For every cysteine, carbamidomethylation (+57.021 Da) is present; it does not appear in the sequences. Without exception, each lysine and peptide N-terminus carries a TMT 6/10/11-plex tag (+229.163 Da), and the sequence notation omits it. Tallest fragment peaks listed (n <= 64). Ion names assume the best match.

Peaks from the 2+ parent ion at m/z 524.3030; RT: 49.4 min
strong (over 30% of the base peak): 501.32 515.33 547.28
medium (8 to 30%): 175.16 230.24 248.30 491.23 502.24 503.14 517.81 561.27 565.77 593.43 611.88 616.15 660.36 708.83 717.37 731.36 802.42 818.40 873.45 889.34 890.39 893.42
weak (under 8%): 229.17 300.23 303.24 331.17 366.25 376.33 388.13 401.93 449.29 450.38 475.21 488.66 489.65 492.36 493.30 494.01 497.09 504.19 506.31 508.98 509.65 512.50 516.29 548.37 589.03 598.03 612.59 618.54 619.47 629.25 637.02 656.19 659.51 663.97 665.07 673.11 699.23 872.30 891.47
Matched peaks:
ion	m/z
y1	175.16
y4	388.13
y5	501.32
y7	717.37
b1	331.17
b3	547.28
b4	660.36
b5	731.36
b6	802.42
b7	873.45
y2-NH3	229.17
a1	303.24
p-H2O²⁺	515.33
y5 M+1	502.24
b3 M+1	548.37
Putative IDs:
- TTDLAAAR	confident, 99%
PTMs: only the fixed ones
Formula: C41[13C]4H79N12[15N]O15
Monoisotopic mass: 1046.5923 Da
Intensity explained: 54%
Bond coverage: 6 of 7
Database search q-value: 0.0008

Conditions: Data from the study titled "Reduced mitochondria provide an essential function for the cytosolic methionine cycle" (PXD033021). The sample derives from Paratrimastix pyriformis. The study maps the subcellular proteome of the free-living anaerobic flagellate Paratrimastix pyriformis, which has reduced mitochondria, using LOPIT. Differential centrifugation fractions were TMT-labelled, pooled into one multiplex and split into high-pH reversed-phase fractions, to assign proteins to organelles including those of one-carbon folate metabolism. Proteolysis: trypsin. The instrument in this experiment was Orbitrap Fusion; ions were fragmented by CID. Fragment tolerance: 0.5 m/z.